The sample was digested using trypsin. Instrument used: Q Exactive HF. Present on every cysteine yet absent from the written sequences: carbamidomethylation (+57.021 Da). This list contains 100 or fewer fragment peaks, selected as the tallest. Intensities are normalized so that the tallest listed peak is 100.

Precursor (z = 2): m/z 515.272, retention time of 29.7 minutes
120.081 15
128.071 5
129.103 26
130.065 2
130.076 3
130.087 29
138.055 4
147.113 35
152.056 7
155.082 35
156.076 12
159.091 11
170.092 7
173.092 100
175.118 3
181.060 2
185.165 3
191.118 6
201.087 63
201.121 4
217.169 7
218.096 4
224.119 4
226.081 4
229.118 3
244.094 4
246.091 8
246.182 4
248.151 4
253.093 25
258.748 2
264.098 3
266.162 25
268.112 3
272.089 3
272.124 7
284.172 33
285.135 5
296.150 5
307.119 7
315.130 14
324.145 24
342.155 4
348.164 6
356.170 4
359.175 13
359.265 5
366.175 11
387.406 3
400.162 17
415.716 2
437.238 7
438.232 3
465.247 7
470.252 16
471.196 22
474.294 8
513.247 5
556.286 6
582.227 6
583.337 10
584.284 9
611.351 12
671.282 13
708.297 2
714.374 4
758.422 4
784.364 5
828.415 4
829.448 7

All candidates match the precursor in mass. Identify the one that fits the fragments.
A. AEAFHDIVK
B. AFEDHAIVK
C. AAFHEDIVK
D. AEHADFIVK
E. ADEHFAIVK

A, i.e. AEAFHDIVK. Ion matches (b and y): 10 for A, 5 for B, 6 for C, 7 for D and 5 for E.

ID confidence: 99%
Peak identities: 147.113 is y1, 246.182 is y2, 359.265 is y3, 474.294 is y4, 611.351 is y5, 758.422 is y6, 201.087 is b2, 272.124 is b3, 671.282 is b6, 784.364 is b7, 129.103 is y1-H2O, 130.087 is y1-NH3, 173.092 is a2, 356.170 is int. AFH, 366.175 is int. HDI, 400.162 is int. FHD, 465.247 is int. HDIV, 471.196 is int. AFHD, 513.247 is int. FHDI, 120.081 is Imm-F
Further peaks fit a co-eluting peptide: AENMLWHK [z=2] - 284.172 is y2, 315.130 is b3, 470.252 is y3, 583.337 is y4, 714.374 is y5, 828.415 is y6